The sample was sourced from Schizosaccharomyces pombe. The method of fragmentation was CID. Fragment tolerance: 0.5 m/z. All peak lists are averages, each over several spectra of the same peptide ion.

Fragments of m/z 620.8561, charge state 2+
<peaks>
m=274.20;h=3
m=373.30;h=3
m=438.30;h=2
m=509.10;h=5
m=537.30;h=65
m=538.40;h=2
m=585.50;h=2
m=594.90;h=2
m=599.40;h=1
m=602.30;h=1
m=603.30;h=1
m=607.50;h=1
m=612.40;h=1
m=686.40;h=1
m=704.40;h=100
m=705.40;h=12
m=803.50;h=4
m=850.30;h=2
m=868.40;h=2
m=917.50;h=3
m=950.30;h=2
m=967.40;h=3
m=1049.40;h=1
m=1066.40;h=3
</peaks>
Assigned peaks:
y6 704.40
b5 537.30
y6 13C 705.40
y9++ 509.10
y7 803.50
y3 373.30
b9 967.40
y2 274.20
y8 917.50
b4 438.30
b8-H2O 850.30
b5 13C 538.40
y6-H2O 686.40
Potential peptides:
  Q[Gln->pyro-Glu]IVNVPSFVVR | near certain, 99%
Modified residues: cyclisation to pyroglutamate on Q1
Formula: C58H93N15O15
Explained intensity: 92%
Bonds covered: 6 of 10
Stretches of unproven order: Q1-I2, P6-F8, V10-R11